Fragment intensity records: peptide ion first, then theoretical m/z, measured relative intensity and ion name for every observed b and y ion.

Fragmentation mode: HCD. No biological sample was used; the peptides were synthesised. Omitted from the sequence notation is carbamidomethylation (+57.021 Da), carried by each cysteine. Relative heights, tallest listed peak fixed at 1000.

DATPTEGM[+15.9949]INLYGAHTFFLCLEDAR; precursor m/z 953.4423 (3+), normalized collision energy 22
181.095 | 51 <y3 2+>
187.071 | 366 <b2>
246.156 | 188 <y2>
288.119 | 749 <b3>
615.262 | 60 <b6>
768.867 | 58 <y13 2+>
850.398 | 71 <y14 2+>
932.403 | 61 <b9>
963.962 | 168 <y16 2+>
1020.504 | 83 <y17 2+>
1122.532 | 494 <y19 2+>
1187.054 | 216 <y20 2+>
1237.578 | 164 <y21 2+>
1286.104 | 1000 <y22 2+>

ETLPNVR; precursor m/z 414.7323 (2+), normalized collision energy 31
175.119 | 70 <y1>
231.098 | 44 <b2>
243.145 | 297 <y4 2+>
274.187 | 37 <y2>
299.687 | 11 <y5 2+>
388.230 | 130 <y3>
485.283 | 1000 <y4>
598.367 | 136 <y5>
699.415 | 27 <y6>

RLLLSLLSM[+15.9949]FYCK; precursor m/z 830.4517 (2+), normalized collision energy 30
147.113 | 329 <y1>
307.143 | 1000 <y2>
470.207 | 436 <y3>
496.361 | 115 <b4>
617.275 | 178 <y4>
696.477 | 135 <b6>
809.561 | 509 <b7>
851.343 | 118 <y6>
896.593 | 115 <b8>
1043.628 | 416 <b9>
1190.697 | 473 <b10>
1353.760 | 485 <b11>